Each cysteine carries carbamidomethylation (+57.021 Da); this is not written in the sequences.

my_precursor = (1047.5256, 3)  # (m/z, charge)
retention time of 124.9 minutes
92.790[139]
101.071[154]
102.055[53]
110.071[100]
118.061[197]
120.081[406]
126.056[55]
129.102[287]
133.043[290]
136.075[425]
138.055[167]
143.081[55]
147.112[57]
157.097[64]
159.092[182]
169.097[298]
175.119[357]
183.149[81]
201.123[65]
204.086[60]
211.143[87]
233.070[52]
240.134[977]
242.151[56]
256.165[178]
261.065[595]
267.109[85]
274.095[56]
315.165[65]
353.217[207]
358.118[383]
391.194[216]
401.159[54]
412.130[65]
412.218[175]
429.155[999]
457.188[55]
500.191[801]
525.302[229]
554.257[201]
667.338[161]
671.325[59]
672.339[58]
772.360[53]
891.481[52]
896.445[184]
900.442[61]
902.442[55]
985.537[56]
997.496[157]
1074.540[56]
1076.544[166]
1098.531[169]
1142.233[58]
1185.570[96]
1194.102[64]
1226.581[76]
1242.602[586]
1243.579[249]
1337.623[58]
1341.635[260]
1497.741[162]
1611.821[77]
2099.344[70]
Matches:
1. [Carbamyl]-GCPAALPLSNLYETLGVVGSTTTQLYTDR | 99%
PTMs: carbamylation on the N-terminus; Elemental formula: C136H218N36O47S; Precursor error: +1.7 ppm; From protein: Transforming growth factor-beta-induced protein ig-h3 (TGFBI, Q15582); Location: 96-124; Taxon: Homo sapiens
Identified fragments:
* 429.155 = b4
* 240.134 = int PAA
* 500.191 = b5
* 261.065 = b2
* 1242.602 = y11
* 136.075 = Imm-Y
* 358.118 = b3
* 175.119 = y1
* 169.097 = int PA
* 133.043 = Imm-C(cam)
* 129.102 = int GV-28
* 525.302 = int PLSNL
* 391.194 = y3
* 353.217 = int PAAL
* 554.257 = y4
* 896.445 = y7
* 256.165 = int AAL
* 412.218 = int PLSN
* 1098.531 = y9
* 1497.741 = y14
* 667.338 = y5
* 997.496 = y8
* 101.071 = Imm-Q
* 1185.570 = y10
* 211.143 = int LP
* 183.149 = int LP-28
* 315.165 = int LSN
* 201.123 = int LS
* 157.097 = int GV
* 671.325 = y12^2
* 242.151 = int QL
* 143.081 = int AA
* 401.159 = a4
* 102.055 = Imm-E
* 233.070 = a2

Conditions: The sample was taken from Homo sapiens. Recorded for this sample: material: exosomes. Proteins were cut into peptides with trypsin. Which fragmentation method? HCD.